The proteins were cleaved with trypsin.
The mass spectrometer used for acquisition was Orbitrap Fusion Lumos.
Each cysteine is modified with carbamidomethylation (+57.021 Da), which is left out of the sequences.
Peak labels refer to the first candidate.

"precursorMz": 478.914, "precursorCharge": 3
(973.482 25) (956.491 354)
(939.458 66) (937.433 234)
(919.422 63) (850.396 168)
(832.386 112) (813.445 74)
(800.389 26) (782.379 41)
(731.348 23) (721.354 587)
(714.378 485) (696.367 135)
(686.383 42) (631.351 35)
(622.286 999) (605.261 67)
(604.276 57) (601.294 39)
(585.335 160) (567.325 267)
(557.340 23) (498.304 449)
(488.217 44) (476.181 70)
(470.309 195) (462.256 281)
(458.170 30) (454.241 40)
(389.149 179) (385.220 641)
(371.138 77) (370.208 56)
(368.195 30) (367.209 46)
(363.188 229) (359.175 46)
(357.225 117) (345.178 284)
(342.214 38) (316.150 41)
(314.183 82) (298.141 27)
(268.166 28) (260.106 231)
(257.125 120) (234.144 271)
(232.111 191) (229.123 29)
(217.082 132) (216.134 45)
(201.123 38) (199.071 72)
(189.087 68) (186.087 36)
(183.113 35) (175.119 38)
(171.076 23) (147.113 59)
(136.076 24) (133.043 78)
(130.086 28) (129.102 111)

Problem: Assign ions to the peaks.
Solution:
622.29: y5
385.22: b5
721.35: y6
714.38: b8
498.30: b6
345.18: y3-H2O
462.26: y4
234.14: y2
567.33: b7-H2O
937.43: y8
260.11: int(VC)
363.19: y3
470.31: a6
232.11: int(VC-CO)
389.15: int(EVC)
850.40: y7
585.34: b7
696.37: b8-H2O
217.08: int(SE)
257.13: int(GGAA)
357.23: a5
832.39: y7-H2O
129.10: y1-H2O
314.18: b4
133.04: Imm-C(cam)
371.14: int(EVC-H2O)
813.45: b9
199.07: int(SE-H2O)
476.18: int(SEVC)
189.09: int(SE-CO)
605.26: y5-NH3
919.42: y8-H2O
147.11: y1
604.28: y5-H2O
359.18: int(VCV)
367.21: b5-H2O
216.13: y2-H2O
488.22: int(EVCV)
686.38: a8
316.15: int(SEV)
601.29: b12++
201.12: int(IS)
186.09: int(GGA)
183.11: int(IS-H2O)
368.20: b5-NH3
130.09: y1-NH3
298.14: int(SEV-H2O)
973.48: b10
557.34: a7

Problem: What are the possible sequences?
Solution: KGGAAISEVCVESK (secure)

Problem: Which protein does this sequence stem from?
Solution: MICOS complex subunit MIC60 (g.31312, A0A1B6F4T9, Cuerna arida), residues 46 to 59 (other genes whose proteins hold it: 1).

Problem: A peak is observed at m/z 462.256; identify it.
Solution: That peak, m/z 462.256, is y4: the last 4 residues (VESK), charge 1+.

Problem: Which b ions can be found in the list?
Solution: b4, b5, b6, b7, b8, b9, b10 and b12.